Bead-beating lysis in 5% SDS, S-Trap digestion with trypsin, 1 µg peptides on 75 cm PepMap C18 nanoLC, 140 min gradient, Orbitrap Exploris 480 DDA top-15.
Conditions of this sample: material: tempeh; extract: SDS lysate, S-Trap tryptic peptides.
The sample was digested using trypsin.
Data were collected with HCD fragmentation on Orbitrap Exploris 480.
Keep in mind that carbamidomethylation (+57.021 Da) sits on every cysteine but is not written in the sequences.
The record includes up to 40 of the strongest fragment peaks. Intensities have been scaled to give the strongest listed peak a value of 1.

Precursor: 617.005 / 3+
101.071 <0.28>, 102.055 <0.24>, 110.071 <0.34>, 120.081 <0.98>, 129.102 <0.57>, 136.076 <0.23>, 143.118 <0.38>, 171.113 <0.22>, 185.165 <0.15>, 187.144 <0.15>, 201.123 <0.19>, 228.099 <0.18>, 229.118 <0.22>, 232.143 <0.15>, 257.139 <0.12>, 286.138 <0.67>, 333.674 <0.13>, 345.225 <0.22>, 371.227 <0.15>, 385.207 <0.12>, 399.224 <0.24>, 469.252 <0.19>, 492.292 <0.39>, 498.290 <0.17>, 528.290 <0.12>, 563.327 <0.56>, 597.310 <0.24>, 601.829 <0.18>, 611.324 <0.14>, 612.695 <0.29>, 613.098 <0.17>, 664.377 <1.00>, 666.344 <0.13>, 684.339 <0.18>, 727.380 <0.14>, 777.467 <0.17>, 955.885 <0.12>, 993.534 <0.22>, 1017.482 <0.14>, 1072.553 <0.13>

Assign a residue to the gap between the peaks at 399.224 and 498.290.
gap=99.066; residue=valine (V); residue mass=99.068

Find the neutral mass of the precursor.
The m/z less the proton mass (1.00728), all multiplied by 3, is 1847.993 Da.

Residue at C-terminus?
Arginine, written R.

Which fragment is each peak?
y2 at 232.143, y3 at 345.225, y4 at 492.292, y5 at 563.327, y6 at 664.377, y7 at 777.467, y9 at 993.534, b2 at 171.113, b3 at 286.138, b4 at 399.224, b5 at 498.290, b11 at 1072.553, a2 at 143.118, a4 at 371.227, p-NH3^3 at 611.324, int. LD-CO at 201.123, int. LD at 229.118, int. DLVG at 385.207, Imm-F at 120.081

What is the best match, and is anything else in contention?
#1 GLDLVGSTLDTLTAFLGR (confidence 99%)